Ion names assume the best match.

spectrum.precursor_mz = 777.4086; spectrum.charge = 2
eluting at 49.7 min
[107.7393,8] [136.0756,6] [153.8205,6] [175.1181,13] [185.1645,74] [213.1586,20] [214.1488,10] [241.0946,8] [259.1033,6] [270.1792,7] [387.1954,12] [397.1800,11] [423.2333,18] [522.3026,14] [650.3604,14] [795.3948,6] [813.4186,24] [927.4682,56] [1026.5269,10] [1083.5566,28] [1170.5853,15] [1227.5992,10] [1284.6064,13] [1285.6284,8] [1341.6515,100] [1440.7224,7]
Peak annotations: immonium Y (136.0756), y_1 (175.1181), a_2 (185.1645), b_2 (213.1586), GGGS internal (259.1033), b_3 (270.1792), y_3 (423.2333), y_4 (522.3026), y_5 (650.3604), y_6 (813.4186), y_7 (927.4682), y_8 (1026.5269), y_9 (1083.5566), y_10 (1170.5853), y_11 (1227.5992), y_13 (1341.6515), y_14 (1440.7224)
Sequence: IVGGGSGVNYQVFTR
ID confidence: secure
Modified residues: none
Matched intensity: 84%
Taxon: Aspergillus brasiliensis

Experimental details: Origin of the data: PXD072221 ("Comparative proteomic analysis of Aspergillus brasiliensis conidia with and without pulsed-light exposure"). In terms of species, the sample is from Aspergillus brasiliensis CBS 101740. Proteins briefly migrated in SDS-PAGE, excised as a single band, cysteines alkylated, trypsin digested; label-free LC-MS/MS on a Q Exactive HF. Proteolysis was carried out with trypsin. Recorded on Q Exactive HF.